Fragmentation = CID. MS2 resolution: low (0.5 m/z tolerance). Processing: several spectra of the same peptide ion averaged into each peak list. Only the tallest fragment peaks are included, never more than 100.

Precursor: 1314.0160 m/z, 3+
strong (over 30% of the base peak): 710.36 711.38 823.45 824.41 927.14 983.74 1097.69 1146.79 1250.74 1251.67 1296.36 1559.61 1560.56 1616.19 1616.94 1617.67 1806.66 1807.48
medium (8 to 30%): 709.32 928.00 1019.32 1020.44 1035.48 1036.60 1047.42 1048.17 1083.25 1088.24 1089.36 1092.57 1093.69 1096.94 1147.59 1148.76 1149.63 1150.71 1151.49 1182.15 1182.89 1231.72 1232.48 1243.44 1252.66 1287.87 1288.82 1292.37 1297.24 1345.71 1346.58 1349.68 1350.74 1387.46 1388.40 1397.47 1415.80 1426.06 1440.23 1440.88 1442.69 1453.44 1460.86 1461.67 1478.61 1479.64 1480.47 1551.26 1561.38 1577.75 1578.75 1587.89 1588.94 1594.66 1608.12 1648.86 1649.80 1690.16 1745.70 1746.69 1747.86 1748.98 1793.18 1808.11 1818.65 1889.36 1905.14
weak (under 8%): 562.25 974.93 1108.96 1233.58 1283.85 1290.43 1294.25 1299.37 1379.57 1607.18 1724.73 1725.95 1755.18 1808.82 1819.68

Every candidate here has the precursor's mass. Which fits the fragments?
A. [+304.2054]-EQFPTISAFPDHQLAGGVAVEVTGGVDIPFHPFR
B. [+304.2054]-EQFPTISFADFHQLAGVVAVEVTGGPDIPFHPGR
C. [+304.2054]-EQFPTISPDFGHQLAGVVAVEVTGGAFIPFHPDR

(B)
The b and y ions that match come to 7 for A, 34 for B and 7 for C.

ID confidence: high, 99%
Interpreted peaks: b2+ = 562.25 | b3+ = 709.32 | y6+ = 710.36 | y6+ 13C = 711.38 | y7+ = 823.45 | y7+ 13C = 824.41 | b13++ = 927.14 | b14++ = 983.74 | b15++ = 1019.32 | y9+ = 1035.48 | y9+ 13C = 1036.60 | b17-H2O++ = 1088.24 | y10+ = 1092.57 | y10+ 13C = 1093.69 | b17++ = 1096.94 | y22++ = 1108.96 | b18++ = 1146.79 | y11+ = 1149.63 | y11+ 13C = 1150.71 | b19++ = 1182.15 | b20++ = 1231.72 | y24++ or y12+ = 1250.74 | b21++ = 1296.36 | y25-H2O++ = 1299.37 | b22++ = 1345.71 | y13+ = 1349.68 | y13+ 13C = 1350.74 | b23-H2O++ = 1387.46 | b24-H2O++ = 1415.80 | b10+ = 1440.88 | b25++ = 1453.44 | y28++ = 1460.86 | y14+ = 1478.61 | y14+ 13C = 1479.64 | b27++ = 1559.61 | y15+ = 1577.75 | b11+ = 1587.89 | b28++ or y31++ = 1616.19 | y16+ = 1648.86 | y16+ 13C = 1649.80 | y32++ = 1690.16 | b12+ = 1724.73 | b31++ = 1806.66